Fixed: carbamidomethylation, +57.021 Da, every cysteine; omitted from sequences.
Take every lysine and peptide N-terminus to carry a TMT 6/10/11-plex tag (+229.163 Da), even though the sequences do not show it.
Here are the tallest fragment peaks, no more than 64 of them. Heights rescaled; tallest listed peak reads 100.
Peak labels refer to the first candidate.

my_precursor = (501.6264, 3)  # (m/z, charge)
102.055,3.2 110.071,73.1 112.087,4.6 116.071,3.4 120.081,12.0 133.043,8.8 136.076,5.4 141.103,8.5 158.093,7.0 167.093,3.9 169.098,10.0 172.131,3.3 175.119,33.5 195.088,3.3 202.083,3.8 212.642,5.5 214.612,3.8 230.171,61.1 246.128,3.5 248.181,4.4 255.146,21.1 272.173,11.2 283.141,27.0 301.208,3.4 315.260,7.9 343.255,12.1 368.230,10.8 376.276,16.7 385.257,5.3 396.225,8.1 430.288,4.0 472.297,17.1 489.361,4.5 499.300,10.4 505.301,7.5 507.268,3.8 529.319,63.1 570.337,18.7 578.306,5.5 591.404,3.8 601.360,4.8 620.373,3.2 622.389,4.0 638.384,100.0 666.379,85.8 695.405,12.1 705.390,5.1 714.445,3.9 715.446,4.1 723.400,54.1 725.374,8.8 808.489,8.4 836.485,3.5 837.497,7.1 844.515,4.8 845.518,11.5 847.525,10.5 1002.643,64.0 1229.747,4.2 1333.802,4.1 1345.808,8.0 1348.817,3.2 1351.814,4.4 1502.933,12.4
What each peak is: imm(E) = 102.06; imm(H) = 110.07; imm(R-NH3) = 112.09; internal PA-CO = 141.10; y1-NH3 = 158.09; internal GH-CO = 167.09; internal PA = 169.10; y1 = 175.12; internal GH = 195.09; intact tag = 230.17; y2-NH3 = 255.15; y2 = 272.17; internal PAN = 283.14; a1 = 315.26; b1 = 343.26; y3-NH3 = 368.23; y3 = 385.26; internal LPAN = 396.23; b2 = 472.30; y4 = 499.30; b3 = 529.32; y5 = 570.34; a4 = 638.38; b4 = 666.38; a5 = 695.41; b5-H2O = 705.39; b5 = 723.40; a6 = 808.49; b6 = 836.49; y8 = 837.50
Likeliest peptide: LEGHGLPANLPR (very high)
Theoretical neutral mass: 1501.8568 Da
Error: +0.4 ppm
Intensity explained: 73%
Bonds covered: 11 of 11
Protein match: EH domain-containing protein 2 (EHD2, Q9NZN4)
Position in protein: 517-528
Order not fixed by the main ion series: none

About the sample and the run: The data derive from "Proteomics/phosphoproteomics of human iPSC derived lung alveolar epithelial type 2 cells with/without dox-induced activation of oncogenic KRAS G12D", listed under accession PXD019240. The specimen is from Homo sapiens. Peptides were produced with trypsin as the protease. The experiment used Q Exactive HF-X as its mass spectrometer. These are deconvoluted peaks, so an ion of higher charge, the precursor included, can appear at its 1+ m/z.